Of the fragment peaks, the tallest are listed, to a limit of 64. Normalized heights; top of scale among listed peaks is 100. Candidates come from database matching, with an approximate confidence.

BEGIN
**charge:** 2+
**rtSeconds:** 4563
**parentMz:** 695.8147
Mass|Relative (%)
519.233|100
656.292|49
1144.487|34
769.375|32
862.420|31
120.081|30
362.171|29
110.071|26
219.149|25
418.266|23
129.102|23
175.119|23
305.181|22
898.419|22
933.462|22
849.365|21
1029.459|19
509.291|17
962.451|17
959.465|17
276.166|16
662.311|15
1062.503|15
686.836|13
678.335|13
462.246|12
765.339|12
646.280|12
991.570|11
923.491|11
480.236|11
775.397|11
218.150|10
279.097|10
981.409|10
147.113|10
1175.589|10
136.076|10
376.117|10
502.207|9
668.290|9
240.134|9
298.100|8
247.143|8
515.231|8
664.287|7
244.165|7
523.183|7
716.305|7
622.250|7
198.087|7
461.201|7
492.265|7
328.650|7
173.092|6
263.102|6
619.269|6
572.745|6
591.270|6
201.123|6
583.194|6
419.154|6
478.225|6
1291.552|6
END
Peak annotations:
- imm H, 110.071
- imm F, 120.081
- y1, 175.119
- a2, 219.149
- b2, 247.143
- internal-FD, 263.102
- y5++, 328.650
- b3, 362.171
- internal-DME, 376.117
- y4-NH3, 502.207
- y8++, 515.231
- y4, 519.233
- internal-FDME, 523.183
- y9++, 572.745
- b5, 622.250
- y10++, 646.280
- y5, 656.292
- y6, 769.375
- y7, 898.419
- y8, 1029.459
- y9, 1144.487
- y10, 1291.552
Best hit: VFDMELHPSC(cam)R, firm, 99%
Formula: C59H91N17O18S2; Monoisotopic mass: 1389.6169 Da; Cleavages seen: 8 of 10; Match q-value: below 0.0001; Protein match: Procollagen C-endopeptidase enhancer 1 (Pcolce, Q61398); Residues: 80-90; Order not fixed by the main ion series: P8-C10
Looks chimeric with: QSLEASLAETEGR (2+), giving y5 591.270, y6 662.311, y7 775.397, y8 862.420, y9 933.462, y10 1062.503, y11 1175.589

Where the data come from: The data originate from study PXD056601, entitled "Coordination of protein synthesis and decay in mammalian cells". This one is from Mus musculus. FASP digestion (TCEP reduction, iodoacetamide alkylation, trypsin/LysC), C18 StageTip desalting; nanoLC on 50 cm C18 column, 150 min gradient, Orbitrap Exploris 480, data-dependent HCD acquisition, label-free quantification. Proteins were proteolysed with trypsin. Fragmentation by HCD; spectra measured on Orbitrap Exploris 480.